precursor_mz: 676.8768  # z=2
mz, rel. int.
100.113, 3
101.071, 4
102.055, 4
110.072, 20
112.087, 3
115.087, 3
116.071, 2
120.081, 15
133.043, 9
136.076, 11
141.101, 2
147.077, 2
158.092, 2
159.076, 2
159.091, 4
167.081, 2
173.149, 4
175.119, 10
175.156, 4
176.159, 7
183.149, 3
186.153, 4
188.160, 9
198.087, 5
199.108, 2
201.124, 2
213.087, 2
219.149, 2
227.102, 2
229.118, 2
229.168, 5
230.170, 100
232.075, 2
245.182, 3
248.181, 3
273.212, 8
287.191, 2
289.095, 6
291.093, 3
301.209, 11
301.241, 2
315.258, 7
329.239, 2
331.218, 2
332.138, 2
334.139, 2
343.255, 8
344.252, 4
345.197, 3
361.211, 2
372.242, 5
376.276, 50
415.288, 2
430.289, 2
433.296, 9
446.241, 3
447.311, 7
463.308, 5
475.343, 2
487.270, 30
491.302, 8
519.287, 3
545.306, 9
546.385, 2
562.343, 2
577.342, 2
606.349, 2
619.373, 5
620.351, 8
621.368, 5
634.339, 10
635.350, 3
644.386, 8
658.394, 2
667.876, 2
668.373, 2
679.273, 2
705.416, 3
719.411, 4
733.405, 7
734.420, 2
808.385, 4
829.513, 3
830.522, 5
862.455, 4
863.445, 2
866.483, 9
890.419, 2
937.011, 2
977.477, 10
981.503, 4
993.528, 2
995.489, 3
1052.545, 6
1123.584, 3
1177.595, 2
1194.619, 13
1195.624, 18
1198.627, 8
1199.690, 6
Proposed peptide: (tmt)-AADFVEDK(tmt)
Probability correct: 99%
Competing matches: nothing close
Chemical formula: C55[13C]8H99N11[15N]2O19 | Theoretical neutral mass: 1351.7389 Da | Precursor mass error: +0.1 ppm | Intensity explained: 48% | Neutral mass: 1351.739 Da | Specificity: one end was not made by the enzyme | Order not fixed by the main ion series: none
Peak annotations:
y1: 376.276
y2: 491.302
y3: 620.351
y4: 719.411
y5: 866.483
y6: 981.503
y7: 1052.545
b1: 301.209
b2: 372.242
b3: 487.270
b4: 634.339
b5: 733.405
b6: 862.455
b7: 977.477
a1: 273.212
a2: 344.252
a5: 705.416
precursor-H2O 2+: 667.876
precursor-NH3 2+: 668.373
int. ADF: 334.139
imm(E): 102.055
imm(F): 120.081
intact tag: 230.170

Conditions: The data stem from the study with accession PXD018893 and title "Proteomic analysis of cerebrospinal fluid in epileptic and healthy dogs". The biological source of the sample is Canis lupus familiaris. Digestion of the proteins employed trypsin. Tandem mass spectra were obtained on Q Exactive Plus.